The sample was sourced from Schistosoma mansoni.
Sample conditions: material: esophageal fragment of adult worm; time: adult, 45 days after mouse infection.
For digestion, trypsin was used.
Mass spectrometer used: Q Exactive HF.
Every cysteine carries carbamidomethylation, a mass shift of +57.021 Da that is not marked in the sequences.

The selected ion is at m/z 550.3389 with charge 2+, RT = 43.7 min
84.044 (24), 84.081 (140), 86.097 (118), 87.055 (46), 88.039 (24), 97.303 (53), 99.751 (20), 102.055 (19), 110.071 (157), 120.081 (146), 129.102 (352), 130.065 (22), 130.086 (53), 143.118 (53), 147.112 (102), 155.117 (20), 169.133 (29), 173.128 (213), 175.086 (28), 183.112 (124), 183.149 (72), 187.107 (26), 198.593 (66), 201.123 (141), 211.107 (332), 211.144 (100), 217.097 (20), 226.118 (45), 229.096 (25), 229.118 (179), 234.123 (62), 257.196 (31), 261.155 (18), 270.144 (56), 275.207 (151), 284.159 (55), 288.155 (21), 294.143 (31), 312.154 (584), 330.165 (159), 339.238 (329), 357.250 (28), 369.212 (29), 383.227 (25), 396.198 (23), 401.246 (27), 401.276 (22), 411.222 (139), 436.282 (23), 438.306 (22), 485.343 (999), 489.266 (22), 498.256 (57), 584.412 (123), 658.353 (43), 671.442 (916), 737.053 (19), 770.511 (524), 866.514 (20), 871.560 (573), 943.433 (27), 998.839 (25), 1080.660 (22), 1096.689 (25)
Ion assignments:
ion	m/z
y1 +K	147.112
y2 +K	275.207
y4 +PL	485.343
y5 +V	584.412
y6 +S	671.442
y7 +V	770.511
y8 +T	871.560
y8 2+	436.282
b2 +(ac)-SV	229.118
b3 +T	330.165
y1-H2O	129.102
y1-NH3	130.086
y2-H2O	257.196
b2-H2O	211.107
b3-H2O	312.154
b4-H2O	411.222
b5-H2O	498.256
a1	102.055
a2	201.123
int(PL-CO)	183.149
int(VS)	187.107
int(PL)	211.144
int(TVS-H2O)	270.144
int(SVP)	284.159
int(TVS)	288.155
int(PLK)	339.238
int(VSVP)	383.227
int(VPLK)	438.306
K-NH3 immonium	84.081
L/I immonium	86.097
Possible identities:
- (ac)-SVTVSVPLKK [confident, 99%]
PTMs: acetylation on the N-terminus
Chemical formula: C50H90N12O15
Calculated mass: 1098.6649 Da
Backbone bonds with an ion: 7 of 9
Measured neutral mass: 1098.663 Da